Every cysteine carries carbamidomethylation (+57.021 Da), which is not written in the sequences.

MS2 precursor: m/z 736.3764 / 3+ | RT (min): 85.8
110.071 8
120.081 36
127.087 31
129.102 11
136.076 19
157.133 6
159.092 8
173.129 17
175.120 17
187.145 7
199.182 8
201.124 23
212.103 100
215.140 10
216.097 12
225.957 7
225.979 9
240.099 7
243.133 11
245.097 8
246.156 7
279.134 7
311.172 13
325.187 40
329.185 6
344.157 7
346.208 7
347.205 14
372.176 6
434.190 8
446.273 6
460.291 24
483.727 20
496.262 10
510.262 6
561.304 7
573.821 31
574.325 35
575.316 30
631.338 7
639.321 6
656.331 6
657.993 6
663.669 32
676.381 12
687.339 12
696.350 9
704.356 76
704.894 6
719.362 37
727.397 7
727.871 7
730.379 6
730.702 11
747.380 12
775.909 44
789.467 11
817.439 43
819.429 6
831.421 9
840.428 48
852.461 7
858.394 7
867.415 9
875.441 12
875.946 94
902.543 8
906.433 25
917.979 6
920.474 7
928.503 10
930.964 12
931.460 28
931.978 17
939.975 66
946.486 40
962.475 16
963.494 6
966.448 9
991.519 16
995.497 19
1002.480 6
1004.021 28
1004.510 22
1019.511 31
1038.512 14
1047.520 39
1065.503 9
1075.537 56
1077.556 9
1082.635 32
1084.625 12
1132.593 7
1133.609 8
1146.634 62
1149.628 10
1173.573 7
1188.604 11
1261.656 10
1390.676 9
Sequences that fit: none found

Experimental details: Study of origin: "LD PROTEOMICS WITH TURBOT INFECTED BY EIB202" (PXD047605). The biological material was derived from Scophthalmus maximus. Recorded for this sample: material: liver lipid droplets; time: 48 hours post-injection; treatment: PBS injection (control). Proteins were cut into peptides with trypsin. Instrument: Q Exactive HF (fragmentation by HCD).